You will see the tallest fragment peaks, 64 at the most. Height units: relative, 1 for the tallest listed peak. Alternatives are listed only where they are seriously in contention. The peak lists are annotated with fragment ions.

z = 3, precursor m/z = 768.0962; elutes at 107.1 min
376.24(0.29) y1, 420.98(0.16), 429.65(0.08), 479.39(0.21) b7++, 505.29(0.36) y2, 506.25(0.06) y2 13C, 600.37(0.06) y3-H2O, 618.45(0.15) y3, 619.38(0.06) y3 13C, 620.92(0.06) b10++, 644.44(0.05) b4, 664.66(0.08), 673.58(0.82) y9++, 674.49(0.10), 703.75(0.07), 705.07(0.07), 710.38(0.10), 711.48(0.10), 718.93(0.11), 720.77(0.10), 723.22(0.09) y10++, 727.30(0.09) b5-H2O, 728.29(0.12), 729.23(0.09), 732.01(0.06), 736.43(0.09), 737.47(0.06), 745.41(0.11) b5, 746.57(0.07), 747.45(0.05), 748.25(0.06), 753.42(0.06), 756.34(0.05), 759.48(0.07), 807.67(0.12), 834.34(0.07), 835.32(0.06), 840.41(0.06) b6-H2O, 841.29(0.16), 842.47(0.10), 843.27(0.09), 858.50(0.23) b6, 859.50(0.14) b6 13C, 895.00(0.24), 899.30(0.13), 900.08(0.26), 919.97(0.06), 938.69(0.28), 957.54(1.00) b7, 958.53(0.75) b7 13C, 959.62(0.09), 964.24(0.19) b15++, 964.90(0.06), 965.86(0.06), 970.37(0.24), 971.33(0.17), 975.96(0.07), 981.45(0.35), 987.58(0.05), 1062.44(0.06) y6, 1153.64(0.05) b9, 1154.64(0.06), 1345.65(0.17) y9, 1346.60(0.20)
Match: (tmt)-LSDVTLVPVSC(nem)SELEK(tmt) (confidence 0.99)
Modified residues: a TMT 6/10/11-plex tag on the N-terminus, N-ethylmaleimide on C11 and a TMT 6/10/11-plex tag on K16; Molecular formula: C96[13C]8H174N20[15N]2O33S; Share of listed intensity explained: 52%; Protein match: Putative hydrolase DDAH2 (Ddah2, Q99LD8); Protein's organism: Mus musculus; Order not shown by the fragments: L1-V4, P8-V9, C11-E13

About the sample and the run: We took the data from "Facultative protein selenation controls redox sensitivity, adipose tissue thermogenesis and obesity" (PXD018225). The origin of the sample is Mus musculus. Digestion: trypsin. Spectra from LTQ Orbitrap Velos, fragmentation method CID. Expect fragment mass errors of up to 0.5 m/z.